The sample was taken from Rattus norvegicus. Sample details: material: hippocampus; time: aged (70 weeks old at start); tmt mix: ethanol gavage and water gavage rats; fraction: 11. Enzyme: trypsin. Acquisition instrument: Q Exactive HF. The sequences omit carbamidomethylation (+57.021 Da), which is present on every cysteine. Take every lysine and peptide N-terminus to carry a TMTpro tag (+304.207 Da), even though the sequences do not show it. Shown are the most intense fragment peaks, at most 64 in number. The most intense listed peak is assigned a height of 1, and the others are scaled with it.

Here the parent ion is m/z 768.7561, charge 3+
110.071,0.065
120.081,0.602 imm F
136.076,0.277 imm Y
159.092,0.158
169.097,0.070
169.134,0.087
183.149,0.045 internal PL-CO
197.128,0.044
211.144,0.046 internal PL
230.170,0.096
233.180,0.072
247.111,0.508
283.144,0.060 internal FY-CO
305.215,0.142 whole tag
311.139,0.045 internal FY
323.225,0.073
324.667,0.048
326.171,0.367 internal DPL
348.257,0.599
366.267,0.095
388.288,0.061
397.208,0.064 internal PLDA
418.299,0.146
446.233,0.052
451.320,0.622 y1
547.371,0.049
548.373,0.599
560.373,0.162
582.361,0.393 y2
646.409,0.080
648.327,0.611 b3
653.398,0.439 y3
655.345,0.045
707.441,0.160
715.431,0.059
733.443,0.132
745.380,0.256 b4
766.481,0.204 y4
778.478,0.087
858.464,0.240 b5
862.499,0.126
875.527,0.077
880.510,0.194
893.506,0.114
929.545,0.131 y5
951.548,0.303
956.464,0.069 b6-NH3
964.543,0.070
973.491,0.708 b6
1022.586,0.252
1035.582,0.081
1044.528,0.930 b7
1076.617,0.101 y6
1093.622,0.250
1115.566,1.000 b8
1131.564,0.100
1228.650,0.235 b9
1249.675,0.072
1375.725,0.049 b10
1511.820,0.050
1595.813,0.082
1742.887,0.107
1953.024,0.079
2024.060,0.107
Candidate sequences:
1) NNDPLDAAIFYLAMK	very strong, 99%
Chemical formula: C93[13C]14H168N20[15N]4O29S
Monoisotopic mass: 2303.2481 Da
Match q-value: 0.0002
Stretches of unproven order: N1-D3